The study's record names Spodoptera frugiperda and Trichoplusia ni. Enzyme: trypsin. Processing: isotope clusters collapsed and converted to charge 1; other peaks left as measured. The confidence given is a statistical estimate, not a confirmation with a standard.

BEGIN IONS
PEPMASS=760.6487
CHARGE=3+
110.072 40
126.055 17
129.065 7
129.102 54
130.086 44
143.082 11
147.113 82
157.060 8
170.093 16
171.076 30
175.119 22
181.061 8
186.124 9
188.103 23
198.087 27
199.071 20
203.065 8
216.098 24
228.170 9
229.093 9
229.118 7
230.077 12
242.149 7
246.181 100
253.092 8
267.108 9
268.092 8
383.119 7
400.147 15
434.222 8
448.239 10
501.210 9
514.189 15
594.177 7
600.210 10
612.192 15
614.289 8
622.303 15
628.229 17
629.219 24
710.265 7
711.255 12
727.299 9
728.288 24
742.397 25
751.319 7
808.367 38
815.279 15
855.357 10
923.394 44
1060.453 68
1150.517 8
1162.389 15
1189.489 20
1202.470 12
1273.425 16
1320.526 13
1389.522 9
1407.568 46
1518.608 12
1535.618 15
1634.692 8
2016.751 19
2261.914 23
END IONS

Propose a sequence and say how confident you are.
QSSDNNVQSMEHDGESSSDVK (confidence 0.99)

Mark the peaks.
{"H immonium": 110.072, "y1-18": 129.102, "y1-17": 130.086, "y1": 147.113, "a2": 188.103, "b2-18": 198.087, "b2-17": 199.071, "SD internal": 203.065, "b2": 216.098, "y2-18": 228.170, "NN internal": 229.093, "DN internal": 230.077, "y2": 246.181, "HD internal": 253.092, "EH internal": 267.108, "b4-18": 400.147, "y4": 448.239, "b5-18": 514.189, "y6": 622.303, "b6-18": 628.229, "b6-17": 629.219, "b7-18": 727.299, "b7-17": 728.288, "y8": 808.367, "b8-18": 855.357, "y9": 923.394, "y10": 1060.453, "y11": 1189.489, "b11-18": 1202.470, "y12": 1320.526, "y13": 1407.568, "y14-17": 1518.608, "y14": 1535.618, "y15": 1634.692, "b19-18": 2016.751}

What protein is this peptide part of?
Protein lethal(2)k10201 (LOC118274619, A0A9R0EPA4, Spodoptera frugiperda), residues 165 to 185; the same sequence is also encoded elsewhere (other genes: 1).